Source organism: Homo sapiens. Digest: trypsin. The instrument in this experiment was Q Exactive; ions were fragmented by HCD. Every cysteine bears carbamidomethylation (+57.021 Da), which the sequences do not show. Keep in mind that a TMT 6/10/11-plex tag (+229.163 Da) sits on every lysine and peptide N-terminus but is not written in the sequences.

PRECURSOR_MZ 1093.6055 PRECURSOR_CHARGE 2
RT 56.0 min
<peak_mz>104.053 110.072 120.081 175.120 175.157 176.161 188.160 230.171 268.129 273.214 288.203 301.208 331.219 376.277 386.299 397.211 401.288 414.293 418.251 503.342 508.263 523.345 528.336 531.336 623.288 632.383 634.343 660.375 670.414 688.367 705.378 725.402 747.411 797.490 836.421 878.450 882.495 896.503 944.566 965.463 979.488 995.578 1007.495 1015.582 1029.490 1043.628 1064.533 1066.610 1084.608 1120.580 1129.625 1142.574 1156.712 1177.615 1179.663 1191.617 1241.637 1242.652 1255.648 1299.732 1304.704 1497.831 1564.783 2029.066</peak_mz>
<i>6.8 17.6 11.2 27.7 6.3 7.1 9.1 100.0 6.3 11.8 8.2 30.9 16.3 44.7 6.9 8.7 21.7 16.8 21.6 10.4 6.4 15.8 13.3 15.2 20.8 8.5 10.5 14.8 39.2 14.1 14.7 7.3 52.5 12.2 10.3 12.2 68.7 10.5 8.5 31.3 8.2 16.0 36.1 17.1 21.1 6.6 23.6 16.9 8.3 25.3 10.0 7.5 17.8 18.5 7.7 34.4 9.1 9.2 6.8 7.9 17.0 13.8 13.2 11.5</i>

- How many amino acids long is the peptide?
  15 amino acid residues.

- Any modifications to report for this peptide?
  No, there is none to report.

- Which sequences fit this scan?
  TSITDMELALPDFFK
Probability: 90%

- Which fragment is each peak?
  Imm-M at 104.053; Imm-F at 120.081; tag ion at 230.171; b1 at 331.219; y1 at 376.277; int ALPD at 397.211; b2 at 418.251; a3 at 503.342; y2 at 523.345; b3 at 531.336; b4 at 632.383; y3 at 670.414; b5 at 747.411; b6 at 878.450; y5 at 882.495; y6 at 995.578; b7 at 1007.495; y7 at 1066.610; b8 at 1120.580; b9 at 1191.617; b10 at 1304.704

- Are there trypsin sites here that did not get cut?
  Zero missed sites.